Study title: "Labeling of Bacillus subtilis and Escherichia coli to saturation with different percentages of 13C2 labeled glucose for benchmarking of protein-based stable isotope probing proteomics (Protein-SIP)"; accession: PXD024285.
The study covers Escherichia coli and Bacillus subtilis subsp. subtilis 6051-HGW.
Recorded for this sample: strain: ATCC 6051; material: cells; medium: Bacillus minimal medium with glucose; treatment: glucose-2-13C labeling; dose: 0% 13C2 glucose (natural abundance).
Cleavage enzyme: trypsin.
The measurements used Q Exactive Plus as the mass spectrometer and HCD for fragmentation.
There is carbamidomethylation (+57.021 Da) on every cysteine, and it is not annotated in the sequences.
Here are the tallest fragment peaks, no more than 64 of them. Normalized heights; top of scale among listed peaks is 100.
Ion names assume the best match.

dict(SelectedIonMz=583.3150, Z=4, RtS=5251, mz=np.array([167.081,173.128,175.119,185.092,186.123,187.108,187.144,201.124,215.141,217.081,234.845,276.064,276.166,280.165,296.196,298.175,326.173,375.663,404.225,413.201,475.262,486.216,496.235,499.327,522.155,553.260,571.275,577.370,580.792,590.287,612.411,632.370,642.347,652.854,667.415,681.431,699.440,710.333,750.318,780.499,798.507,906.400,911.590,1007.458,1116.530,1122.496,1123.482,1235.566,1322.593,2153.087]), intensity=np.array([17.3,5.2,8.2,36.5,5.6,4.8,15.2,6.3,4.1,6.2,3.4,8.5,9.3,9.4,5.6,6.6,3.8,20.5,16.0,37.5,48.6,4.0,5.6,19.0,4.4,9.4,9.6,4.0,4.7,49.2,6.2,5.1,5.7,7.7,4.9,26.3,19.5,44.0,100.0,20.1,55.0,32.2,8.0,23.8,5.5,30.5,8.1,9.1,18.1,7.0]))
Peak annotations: 750.32 y6, 798.51 b8, 590.29 y5, 475.26 y4, 710.33 y13^2, 413.20 internal-PSID, 185.09 internal-PS, 906.40 y8, 681.43 b7-18, 1007.46 y9, 375.66 y6^2, 780.50 b8-18, 699.44 b7, 499.33 b5, 1322.59 y12, 167.08 internal-PS-18, 404.23 y3, 571.28 internal-PSIDTG, 280.17 internal-IPS-18, 276.17 y2, 1235.57 y11, 276.06 internal-CD, 175.12 y1, 911.59 b9, 298.18 internal-IPS, 201.12 internal-VT, 612.41 b6, 217.08 internal-DT, 186.12 b2, 173.13 internal-VT-28, 187.11 internal-SV
Shortlist:
* GKVTIISVIPSIDTGVCDAQTR	99%
Monoisotopic mass: 2329.2311 Da; Precursor error: -0.1 ppm; Measured neutral mass: 2329.231 Da; Stretches of unproven order: G1-K2, V3-I5, I12-D13, G15-V16